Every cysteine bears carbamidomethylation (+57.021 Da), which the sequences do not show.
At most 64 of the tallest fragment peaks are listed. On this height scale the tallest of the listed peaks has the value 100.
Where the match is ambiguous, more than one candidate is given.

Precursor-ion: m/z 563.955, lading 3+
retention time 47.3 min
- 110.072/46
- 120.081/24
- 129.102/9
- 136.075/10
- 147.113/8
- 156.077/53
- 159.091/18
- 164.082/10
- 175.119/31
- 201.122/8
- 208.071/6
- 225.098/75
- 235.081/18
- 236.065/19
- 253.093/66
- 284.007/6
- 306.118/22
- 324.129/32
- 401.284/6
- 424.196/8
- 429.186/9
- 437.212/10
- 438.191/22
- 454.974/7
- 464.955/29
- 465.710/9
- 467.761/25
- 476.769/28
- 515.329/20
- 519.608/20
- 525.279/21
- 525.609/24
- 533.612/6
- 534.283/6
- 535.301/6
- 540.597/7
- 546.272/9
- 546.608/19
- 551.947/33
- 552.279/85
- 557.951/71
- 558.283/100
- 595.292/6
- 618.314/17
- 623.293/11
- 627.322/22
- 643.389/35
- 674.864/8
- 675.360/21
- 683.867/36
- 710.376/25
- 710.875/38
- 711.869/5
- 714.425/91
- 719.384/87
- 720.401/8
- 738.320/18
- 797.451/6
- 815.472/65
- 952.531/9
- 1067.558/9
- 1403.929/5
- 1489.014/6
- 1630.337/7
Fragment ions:
558.283,prec-NH3+++
714.425,y6
719.384,y12++
225.098,a2
557.951,prec-H2O+++
253.093,b2
815.472,y7
110.072,immonium H
710.875,y12-NH3++
683.867,y11++
643.389,y5
324.129,b3
175.119,y1
476.769,y8++
467.761,y8-H2O++
710.376,y12-H2O++
525.609,y13+++
627.322,y10++
306.118,b3-H2O
438.191,b7++
525.279,y9-H2O++
515.329,y4
738.320,b6
159.091,immonium W
235.081,b2-H2O
618.314,y10-H2O++
623.293,b5
437.212,b4
952.531,y8
429.186,b7-H2O++
1067.558,y9
674.864,y11-H2O++
534.283,y9++
401.284,y3
Best hit: DHALWDHTAQNLLR
Confidence in the match: secure
Modified residues: none; Theoretical neutral mass: 1688.8383 Da; Intensity explained: 71%; Cleavages seen: 12 of 13; Organism: Homo sapiens; Order not shown by the fragments: none

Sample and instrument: The sample was sourced from Homo sapiens. Proteins were proteolysed with trypsin. Fragmentation was carried out by HCD.